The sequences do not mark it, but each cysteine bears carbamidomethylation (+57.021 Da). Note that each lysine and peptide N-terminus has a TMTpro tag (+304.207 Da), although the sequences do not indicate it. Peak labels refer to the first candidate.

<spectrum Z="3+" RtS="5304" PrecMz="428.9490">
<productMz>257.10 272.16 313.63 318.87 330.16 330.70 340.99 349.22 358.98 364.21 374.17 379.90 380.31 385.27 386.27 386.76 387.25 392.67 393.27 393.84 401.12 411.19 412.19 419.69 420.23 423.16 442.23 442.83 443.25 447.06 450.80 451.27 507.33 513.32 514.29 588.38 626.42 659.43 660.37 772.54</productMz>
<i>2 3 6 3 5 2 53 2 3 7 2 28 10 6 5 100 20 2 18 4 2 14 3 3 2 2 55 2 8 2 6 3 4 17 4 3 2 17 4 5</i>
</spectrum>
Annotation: 272.16 y2, 385.27 y3, 442.23 y4, 513.32 y5, 626.42 y6, 313.63 y6(2+), 588.38 b3, 659.43 b4, 772.54 b5, 386.76 b5(2+), 450.80 b7(2+), 507.33 b8(2+), 514.29 y5 isotope, 660.37 b4 isotope
Leading candidate: LGLALAGLPR 0.99
Chemical formula: C53[13C]7H106N14[15N]2O14
Matched intensity: 53%
Backbone bonds with an ion: 6 of 9
Species: Streptomyces formicae
Observed mass: 1283.825 Da
Order taken from the database: L1-L3, P9-R10

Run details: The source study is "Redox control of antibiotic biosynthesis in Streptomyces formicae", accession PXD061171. Species of origin: Streptomyces formicae. Conditions of this sample: material: whole-cell biomass; medium: SFM agar; time: 5 days growth. Digestion protease: trypsin. Acquisition details: instrument Orbitrap Eclipse, fragmentation CID. Fragment tolerance: 0.5 m/z.